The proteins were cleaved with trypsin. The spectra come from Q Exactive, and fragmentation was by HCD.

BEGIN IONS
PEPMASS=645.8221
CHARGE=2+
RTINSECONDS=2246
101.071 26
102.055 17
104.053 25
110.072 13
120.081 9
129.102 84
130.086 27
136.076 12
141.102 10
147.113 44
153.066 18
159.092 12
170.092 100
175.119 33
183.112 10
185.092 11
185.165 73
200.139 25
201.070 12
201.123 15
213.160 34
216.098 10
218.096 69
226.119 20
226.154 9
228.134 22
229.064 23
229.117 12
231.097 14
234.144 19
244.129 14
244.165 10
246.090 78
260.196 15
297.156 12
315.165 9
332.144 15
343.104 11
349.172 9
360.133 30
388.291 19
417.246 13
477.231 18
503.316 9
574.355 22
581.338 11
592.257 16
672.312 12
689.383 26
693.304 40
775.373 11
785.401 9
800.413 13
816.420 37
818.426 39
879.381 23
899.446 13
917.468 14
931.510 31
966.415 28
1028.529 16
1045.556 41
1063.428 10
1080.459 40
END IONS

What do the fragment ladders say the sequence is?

For the precursor at m/z 645.8221 in charge state 2+, the neutral mass is 1289.630 Da.

The y series is read from the C-terminus and starts from water plus a proton (19.018):
y1 147.113: +128.095 = K
y2 260.196: +113.083 = L/I
y3 388.291: +128.095 = K
y4 503.316: +115.025 = D
y5 574.355: +71.039 = A
y6 689.383: +115.028 = D
y7 818.426: +129.043 = E
y8 931.510: +113.084 = L/I
y9 1045.556: +114.046 = N
From the final y ion to the full peptide (MH+): 245.08 = maybe M + N; order not shown

Take a proton (1.007) as the start and read the b series from the N-terminus:
b2 246.090: +245.083 = maybe M + N; order not shown
b3 360.133: +114.043 = N

What the steps support is (245.083 Da)NLEDADKLK; they leave the rest open. L stands for leucine or isoleucine, which have the same mass.

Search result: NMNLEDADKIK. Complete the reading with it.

The gap of 245.083 is NM, calculated 245.083.
The whole peptide comes to 1289.629 Da, against 1289.630 measured.

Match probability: 99%
Annotation:
102.06  imm(E)
104.05  imm(M)
129.10  y1-H2O
130.09  y1-NH3
147.11  y1
218.10  a2
229.06  b2-NH3
246.09  b2
260.20  y2
315.17  int ADK
343.10  b3-NH3
360.13  b3
388.29  y3
503.32  y4
574.36  y5
689.38  y6
800.41  y7-H2O
818.43  y7
931.51  y8
1028.53  y9-NH3
1045.56  y9